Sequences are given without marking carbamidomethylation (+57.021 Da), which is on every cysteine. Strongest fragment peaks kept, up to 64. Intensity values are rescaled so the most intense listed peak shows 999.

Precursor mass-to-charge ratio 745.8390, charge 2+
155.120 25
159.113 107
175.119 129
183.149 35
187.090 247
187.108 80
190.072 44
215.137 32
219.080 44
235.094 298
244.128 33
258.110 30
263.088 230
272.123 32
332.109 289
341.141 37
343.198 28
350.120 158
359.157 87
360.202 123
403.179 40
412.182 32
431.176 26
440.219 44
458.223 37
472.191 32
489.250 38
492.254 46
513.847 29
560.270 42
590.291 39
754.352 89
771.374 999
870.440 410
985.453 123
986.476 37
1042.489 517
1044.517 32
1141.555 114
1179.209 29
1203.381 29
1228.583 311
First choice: MMSVGDVPNAEGQR
Certainty: 99%
Mods: none | Calculated monoisotopic mass: 1489.6653 Da | Matched intensity: 81% | Bond coverage: 8 of 13 | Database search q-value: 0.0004 | Organism: Cupriavidus metallidurans | Specificity: one end was not made by the enzyme | Stretches of unproven order: G5-D6, P8-N9, A10-E11, G12-Q13
Marked peaks: internal-SV-CO = 159.113 | y(1) = 175.119 | internal-SV = 187.108 | internal-MS = 219.080 | a(2) = 235.094 | internal-SVG = 244.128 | internal-AEG = 258.110 | b(2) = 263.088 | internal-VGD = 272.123 | b(3)-H2O = 332.109 | b(3) = 350.120 | internal-SVGD = 359.157 | y(3) = 360.202 | internal-PNAE = 412.182 | b(4)-H2O = 431.176 | y(5) = 560.270 | y(7)-NH3 = 754.352 | y(7) = 771.374 | y(8) = 870.440 | y(10) = 1042.489 | y(11) = 1141.555 | y(12) = 1228.583

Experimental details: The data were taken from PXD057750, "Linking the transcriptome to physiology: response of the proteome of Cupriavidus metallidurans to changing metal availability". The sample was sourced from Cupriavidus metallidurans CH34. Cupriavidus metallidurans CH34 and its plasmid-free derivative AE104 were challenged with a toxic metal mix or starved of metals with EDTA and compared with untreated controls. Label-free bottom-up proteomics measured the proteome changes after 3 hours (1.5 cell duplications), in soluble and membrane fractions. Conditions of this sample: medium: Tris-buffered mineral salt medium with sodium gluconate. Proteins were digested with trypsin. MS2 spectra: HCD, acquired on Orbitrap Exploris 480.